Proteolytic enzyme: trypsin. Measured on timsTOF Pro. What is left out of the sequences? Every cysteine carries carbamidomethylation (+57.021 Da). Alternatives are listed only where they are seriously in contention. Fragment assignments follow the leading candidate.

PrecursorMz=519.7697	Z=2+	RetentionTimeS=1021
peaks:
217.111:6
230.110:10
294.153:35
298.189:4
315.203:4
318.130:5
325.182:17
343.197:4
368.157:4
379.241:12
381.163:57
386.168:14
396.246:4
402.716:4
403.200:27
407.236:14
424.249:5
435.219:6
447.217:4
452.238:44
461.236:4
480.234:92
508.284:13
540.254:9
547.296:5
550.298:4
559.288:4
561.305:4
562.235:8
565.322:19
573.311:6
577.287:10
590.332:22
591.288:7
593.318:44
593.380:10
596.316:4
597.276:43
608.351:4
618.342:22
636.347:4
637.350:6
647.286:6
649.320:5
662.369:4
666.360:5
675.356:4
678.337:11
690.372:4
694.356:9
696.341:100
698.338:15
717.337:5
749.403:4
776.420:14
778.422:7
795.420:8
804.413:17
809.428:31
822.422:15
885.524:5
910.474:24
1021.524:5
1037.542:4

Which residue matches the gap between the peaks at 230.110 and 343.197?
With a residue mass of 113.084, leucine or isoleucine (L/I) matches the gap of 113.087.

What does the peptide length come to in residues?
10 residues.

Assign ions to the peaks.
230.110 b3 | 294.153 int. VGH | 315.203 a4 | 325.182 b4-H2O | 343.197 b4 | 381.163 int. GHW | 403.200 y3 | 407.236 int. IVGH | 424.249 b5-H2O | 480.234 int. VGHW | 540.254 y4 | 597.276 y5 | 608.351 a7 | 636.347 b7 | 678.337 y6-H2O | 696.341 y6 | 804.413 b8-H2O | 809.428 y7 | 822.422 b8 | 910.474 y8

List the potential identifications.
GATIVGHWPT
Probability: 0.99
Competing matches: -

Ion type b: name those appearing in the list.
b3, b4, b7 and b8.

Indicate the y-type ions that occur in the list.
y3, y4, y5, y6, y7 and y8.